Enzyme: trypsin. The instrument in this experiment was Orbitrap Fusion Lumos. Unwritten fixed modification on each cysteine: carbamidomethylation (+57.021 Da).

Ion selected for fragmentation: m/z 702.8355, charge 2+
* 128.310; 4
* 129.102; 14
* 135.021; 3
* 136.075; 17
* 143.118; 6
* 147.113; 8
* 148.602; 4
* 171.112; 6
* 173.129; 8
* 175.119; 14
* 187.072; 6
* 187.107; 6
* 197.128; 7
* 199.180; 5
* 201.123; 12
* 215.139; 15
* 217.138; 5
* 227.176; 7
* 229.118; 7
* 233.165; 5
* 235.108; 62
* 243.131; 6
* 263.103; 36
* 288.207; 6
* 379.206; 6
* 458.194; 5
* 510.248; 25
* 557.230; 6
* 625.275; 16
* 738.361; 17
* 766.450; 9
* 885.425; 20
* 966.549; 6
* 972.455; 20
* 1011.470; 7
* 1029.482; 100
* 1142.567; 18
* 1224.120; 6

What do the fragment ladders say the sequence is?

The precursor at m/z 702.8355 with charge 2+ has a neutral mass of 1403.656 Da.

y series (read from the C-terminus; start 19.018, water plus a proton):
y1 175.119: +156.101 = R
y3 379.206: +204.087 = a gap (could be F + G, in either order)
y4 510.248: +131.042 = M
y5 625.275: +115.027 = D
y6 738.361: +113.086 = L/I
y7 885.425: +147.064 = F
y8 972.455: +87.030 = S
y9 1029.482: +57.027 = G
y10 1142.567: +113.085 = L/I
Step from the last y ion to MH+: 262.10 = a gap (could be D + F, or M + M, in either order)

Result: [262.10 Da]LGSFLDM[204.087 Da]R, incomplete where a mass is shown. L stands for leucine or isoleucine, which have the same mass.

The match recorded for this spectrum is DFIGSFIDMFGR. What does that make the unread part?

262.10 = DF (calculated 262.095)
204.087 = FG (calculated 204.090)
Total: 1403.654 Da calculated, 1403.656 Da from the precursor.

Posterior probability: 99%
Assigned peaks:
ion	m/z
internal IG-CO	143.118
internal IG	171.112
y1	175.119
internal ID-CO	201.123
internal ID	229.118
a2	235.108
b2	263.103
y3	379.206
y4	510.248
y5	625.275
y6	738.361
y7	885.425
y8	972.455
y9-H2O	1011.470
y9	1029.482
y10	1142.567